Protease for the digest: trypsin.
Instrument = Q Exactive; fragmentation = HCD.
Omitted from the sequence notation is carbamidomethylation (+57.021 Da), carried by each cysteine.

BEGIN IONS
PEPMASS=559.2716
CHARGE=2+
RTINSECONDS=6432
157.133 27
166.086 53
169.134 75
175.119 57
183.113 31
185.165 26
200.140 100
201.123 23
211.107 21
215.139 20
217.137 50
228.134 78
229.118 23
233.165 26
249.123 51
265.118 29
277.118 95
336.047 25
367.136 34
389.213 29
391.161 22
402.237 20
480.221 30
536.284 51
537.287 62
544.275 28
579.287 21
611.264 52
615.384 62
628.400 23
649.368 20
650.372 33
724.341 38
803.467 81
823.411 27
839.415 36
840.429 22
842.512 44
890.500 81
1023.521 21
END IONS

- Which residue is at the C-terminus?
  Residue: phenylalanine (F).

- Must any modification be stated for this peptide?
  The answer is no.

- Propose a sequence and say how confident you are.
  LMDNHIVEF
Est. probability: 0.98

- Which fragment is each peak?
  166.086	y1
217.137	a2
277.118	y2-18
611.264	b5
724.341	b6
823.411	b7

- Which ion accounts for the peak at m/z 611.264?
  The peak at m/z 611.264 comes from b5, that is, the first 5 residues (LMDNH), charge 1+.

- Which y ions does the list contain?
  y1.